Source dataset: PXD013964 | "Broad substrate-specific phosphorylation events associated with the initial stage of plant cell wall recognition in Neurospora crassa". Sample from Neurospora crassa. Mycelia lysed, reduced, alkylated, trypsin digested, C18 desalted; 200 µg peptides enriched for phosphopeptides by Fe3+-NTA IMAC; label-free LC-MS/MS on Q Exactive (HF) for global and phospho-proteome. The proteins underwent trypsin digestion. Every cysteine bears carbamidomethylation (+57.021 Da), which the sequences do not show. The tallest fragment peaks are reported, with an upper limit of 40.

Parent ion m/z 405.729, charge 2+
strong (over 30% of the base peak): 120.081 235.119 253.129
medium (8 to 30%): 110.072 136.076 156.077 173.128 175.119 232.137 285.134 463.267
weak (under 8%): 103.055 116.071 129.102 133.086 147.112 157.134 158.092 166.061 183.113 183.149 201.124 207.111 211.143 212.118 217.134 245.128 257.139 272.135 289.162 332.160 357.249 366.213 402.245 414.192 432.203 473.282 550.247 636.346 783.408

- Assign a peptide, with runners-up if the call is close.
    LSFPLPH, high

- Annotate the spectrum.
  110.072 (immonium H), 120.081 (immonium F), 156.077 (y1), 173.128 (a2), 183.113 (b2-18), 183.149 (internal-PL-28), 201.124 (b2), 211.143 (internal-PL), 217.134 (internal-FP-28), 232.137 (y4(2+)), 235.119 (y2-18), 245.128 (internal-FP), 253.129 (y2), 332.160 (internal-SFP), 366.213 (y3), 463.267 (y4)

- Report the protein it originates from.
  60S ribosomal protein L20 (NCU08389, V5IQT8), residues 148 to 154.

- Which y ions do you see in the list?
  y1, y2, y3 and y4.